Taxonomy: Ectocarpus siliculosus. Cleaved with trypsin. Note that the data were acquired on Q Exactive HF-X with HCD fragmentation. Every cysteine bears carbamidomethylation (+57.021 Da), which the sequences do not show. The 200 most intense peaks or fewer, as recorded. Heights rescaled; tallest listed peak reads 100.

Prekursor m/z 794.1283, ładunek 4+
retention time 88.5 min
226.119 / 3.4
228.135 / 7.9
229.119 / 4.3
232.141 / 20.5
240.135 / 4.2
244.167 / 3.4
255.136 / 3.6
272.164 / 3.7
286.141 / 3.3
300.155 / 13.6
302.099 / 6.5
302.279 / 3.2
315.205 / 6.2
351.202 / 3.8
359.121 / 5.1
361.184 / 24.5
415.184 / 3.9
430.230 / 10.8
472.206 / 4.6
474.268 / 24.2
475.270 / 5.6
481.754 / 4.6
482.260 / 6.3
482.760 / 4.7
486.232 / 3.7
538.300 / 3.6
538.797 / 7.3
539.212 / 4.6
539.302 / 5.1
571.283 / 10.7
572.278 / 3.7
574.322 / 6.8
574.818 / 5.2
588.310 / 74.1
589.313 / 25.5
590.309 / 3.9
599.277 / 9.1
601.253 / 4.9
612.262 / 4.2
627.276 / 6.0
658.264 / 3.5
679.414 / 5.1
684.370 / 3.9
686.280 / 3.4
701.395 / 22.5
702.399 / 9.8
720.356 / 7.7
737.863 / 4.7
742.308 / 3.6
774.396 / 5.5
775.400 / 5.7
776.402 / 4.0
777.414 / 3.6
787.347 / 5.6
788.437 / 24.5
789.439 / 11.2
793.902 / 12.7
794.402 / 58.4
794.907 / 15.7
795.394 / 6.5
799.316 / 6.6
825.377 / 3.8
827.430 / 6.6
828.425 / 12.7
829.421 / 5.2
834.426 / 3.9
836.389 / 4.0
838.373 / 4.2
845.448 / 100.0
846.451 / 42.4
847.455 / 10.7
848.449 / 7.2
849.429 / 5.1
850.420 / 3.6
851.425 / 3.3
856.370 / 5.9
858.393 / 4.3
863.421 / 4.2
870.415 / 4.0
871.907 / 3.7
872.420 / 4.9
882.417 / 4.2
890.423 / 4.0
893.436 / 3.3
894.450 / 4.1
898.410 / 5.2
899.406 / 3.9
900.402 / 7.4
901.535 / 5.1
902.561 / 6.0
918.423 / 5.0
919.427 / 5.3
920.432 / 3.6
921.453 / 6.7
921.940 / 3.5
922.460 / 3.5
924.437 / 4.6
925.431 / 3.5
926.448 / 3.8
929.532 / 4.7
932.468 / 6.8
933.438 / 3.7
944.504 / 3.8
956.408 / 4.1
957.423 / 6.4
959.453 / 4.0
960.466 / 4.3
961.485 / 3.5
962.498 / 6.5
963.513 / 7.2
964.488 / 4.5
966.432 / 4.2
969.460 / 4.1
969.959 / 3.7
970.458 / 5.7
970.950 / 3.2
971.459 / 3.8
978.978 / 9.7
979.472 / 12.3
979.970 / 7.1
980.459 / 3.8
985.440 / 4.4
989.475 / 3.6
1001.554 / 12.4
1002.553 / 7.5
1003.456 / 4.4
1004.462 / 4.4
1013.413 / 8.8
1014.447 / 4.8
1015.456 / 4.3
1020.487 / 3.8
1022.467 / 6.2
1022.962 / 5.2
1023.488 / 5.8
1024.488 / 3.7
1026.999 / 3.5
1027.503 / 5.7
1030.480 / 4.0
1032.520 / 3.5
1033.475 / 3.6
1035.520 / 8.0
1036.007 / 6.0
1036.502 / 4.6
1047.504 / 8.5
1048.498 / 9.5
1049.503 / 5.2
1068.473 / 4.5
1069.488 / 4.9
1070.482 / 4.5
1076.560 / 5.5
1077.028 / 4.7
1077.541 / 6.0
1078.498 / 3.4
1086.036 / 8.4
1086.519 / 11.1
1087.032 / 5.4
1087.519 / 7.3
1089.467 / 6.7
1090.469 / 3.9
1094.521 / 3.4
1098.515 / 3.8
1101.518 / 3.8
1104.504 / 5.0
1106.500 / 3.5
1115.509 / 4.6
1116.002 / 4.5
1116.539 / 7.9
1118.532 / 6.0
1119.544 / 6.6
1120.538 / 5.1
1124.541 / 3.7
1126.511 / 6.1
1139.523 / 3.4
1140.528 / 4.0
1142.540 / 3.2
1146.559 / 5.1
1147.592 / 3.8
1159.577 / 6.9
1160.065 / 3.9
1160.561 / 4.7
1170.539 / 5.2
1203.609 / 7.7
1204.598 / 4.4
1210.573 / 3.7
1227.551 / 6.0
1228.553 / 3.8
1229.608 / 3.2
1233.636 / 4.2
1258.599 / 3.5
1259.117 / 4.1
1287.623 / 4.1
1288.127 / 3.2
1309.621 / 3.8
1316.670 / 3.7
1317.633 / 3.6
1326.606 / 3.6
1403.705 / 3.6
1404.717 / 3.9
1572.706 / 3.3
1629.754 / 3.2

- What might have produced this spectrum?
  DALN[Deamidated]GEGPTFTIDVSDHSLSDGVGSLNLEGR
Reliability: fairly confident
Lower-ranked matches: n/a

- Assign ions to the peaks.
  845.45 = y8 | 588.31 = y5 | 846.45 = y8 isotope | 589.31 = y5 isotope | 361.18 = y3 | 788.44 = y7 | 474.27 = y4 | 701.40 = y6 | 232.14 = y2 | 300.16 = b3 | 828.43 = y8-17 | 1001.55 = y10 | 979.47 = y19(2+) isotope | 789.44 = y7 isotope | 571.28 = y5-17 | 847.46 = y8 2nd isotope | 702.40 = y6 isotope | 978.98 = y19(2+) | 1086.04 = y21(2+) | 1035.52 = y20(2+) | 228.14 = internal LN | 1203.61 = y12 | 1002.55 = y10 isotope | 979.97 = y19(2+) 2nd isotope | 1159.58 = y22(2+) | 921.45 = y18(2+) | 827.43 = y8-18 | 302.10 = internal N[Deamidated]GE | 856.37 = b9 | 970.46 = y19-17(2+) | 1027.50 = y20-17(2+) isotope | 475.27 = y4 isotope | 829.42 = y8-17 isotope | 359.12 = internal N[Deamidated]GEG | 1104.50 = b11 | 601.25 = b6 | 1077.03 = y21-18(2+) | 1115.51 = b22(2+) | 472.21 = b5 | 1116.00 = b22(2+) isotope | 985.44 = b10-18 | 1004.46 = b10 isotope | 1003.46 = b10 | 229.12 = internal LN[Deamidated] | 863.42 = y17-17(2+) | 838.37 = b9-18 | 415.18 = b4 | 684.37 = y6-17 | 1404.72 = y14 isotope | 944.50 = y9 | 351.20 = y6(2+) | 1020.49 = b20-18(2+) | 272.16 = a3 | 871.91 = y17(2+) | 1316.67 = y13 | 1403.71 = y14 | 1258.60 = y24(2+) | 658.26 = b7 | 1106.50 = b22-18(2+) | 1027.00 = y20-17(2+) | 286.14 = internal LN[Deamidated]G